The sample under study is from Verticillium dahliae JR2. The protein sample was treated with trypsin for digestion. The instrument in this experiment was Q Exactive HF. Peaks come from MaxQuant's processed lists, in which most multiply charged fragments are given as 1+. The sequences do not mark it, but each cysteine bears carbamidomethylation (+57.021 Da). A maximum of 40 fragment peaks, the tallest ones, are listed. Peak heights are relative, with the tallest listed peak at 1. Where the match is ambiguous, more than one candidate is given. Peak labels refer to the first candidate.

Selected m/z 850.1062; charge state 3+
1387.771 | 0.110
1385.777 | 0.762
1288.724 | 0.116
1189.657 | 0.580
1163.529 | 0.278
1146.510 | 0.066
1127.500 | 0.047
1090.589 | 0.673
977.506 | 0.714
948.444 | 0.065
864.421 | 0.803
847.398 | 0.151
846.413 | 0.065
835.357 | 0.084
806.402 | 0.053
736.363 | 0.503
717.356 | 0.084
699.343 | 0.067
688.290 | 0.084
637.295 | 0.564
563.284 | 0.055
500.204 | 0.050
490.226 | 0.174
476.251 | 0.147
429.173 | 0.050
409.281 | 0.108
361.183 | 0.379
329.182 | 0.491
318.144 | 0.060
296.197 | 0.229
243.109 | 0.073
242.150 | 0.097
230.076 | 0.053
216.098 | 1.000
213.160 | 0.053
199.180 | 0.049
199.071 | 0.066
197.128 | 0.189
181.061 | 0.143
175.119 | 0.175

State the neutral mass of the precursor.
Computed: 2547.297 Da. Method: (m/z − 1.00728) × 3.

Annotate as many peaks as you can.
175.119 -> y1 +R; 361.183 -> y3 +GE; 490.226 -> y4 +E; 637.295 -> y5 +F; 736.363 -> y6 +V; 864.421 -> y7 +Q; 977.506 -> y8 +I; 1090.589 -> y9 +L; 1189.657 -> y10 +V; 1288.724 -> y11 +V; 1385.777 -> y12 +P; 216.098 -> b2 +SQ; 329.182 -> b3 +I; 476.251 -> b4 +F; 563.284 -> b5 +S; 806.402 -> b8 +TAA; 1163.529 -> b11 +DNQ; 846.413 -> y7-H2O; 847.398 -> y7-NH3; 199.071 -> b2-NH3; 717.356 -> b7-H2O; 1146.510 -> b11-NH3; 197.128 -> internal PV; 213.160 -> internal VL; 230.076 -> internal DN; 242.150 -> internal QI; 243.109 -> internal NQ; 296.197 -> internal PVV; 409.281 -> internal PVVL; 429.173 -> internal ADNQ

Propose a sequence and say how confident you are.
#1 SQIFSTAADNQPVVLIQVFEGER: 0.99

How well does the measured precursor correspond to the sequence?
Calculated m/z: 850.1062; error: -0.1 ppm.

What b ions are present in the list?
b2, b3, b4, b5, b8 and b11.